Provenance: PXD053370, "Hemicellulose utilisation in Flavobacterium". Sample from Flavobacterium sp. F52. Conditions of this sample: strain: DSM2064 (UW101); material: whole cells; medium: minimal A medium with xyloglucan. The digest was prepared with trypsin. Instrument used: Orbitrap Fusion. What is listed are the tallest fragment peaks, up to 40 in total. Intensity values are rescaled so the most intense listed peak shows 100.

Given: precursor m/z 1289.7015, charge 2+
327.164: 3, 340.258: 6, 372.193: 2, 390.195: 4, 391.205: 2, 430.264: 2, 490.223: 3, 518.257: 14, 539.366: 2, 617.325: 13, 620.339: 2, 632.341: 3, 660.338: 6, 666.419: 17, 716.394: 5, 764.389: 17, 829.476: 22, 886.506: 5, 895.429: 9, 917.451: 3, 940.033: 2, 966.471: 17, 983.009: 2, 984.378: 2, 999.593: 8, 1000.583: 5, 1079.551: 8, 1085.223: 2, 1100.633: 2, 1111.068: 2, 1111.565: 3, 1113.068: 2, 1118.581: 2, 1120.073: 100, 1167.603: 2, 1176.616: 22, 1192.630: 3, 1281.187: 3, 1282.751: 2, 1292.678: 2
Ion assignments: 390.195 (y(3) +QDK); 518.257 (y(4) +Q); 617.325 (y(5) +V); 764.389 (y(6) +F); 895.429 (y(7) +M); 966.471 (y(8) +A); 1079.551 (y(9) +I); 1192.630 (y(10) +I); 632.341 (y(11)(2+) +A); 1120.073 (y(20)(2+)); 1176.616 (y(21)(2+) +I); 340.258 (b(3) +LII); 666.419 (b(6) +PTQ); 829.476 (b(7) +Y); 886.506 (b(8) +G); 999.593 (b(9) +I); 1100.633 (b(10) +T); 372.193 (y(3)-H2O); 1111.068 (y(20)-H2O(2+)); 1111.565 (y(20)-NH3(2+)); 1167.603 (y(21)-H2O(2+)); 1281.187 (prec-NH3(2+)); 327.164 (internal PTQ); 660.338 (internal PTQYGI)
Best match: LIIPTQYGITTNAIIAMFVQQDK [confident, 99%]
Molecular formula: C118H192N28O34S
Monoisotopic mass: 2577.3876 Da
Precursor mass error: +0.3 ppm
Explained intensity: 88%
Bonds covered: 16 of 22
Measured neutral mass: 2577.388 Da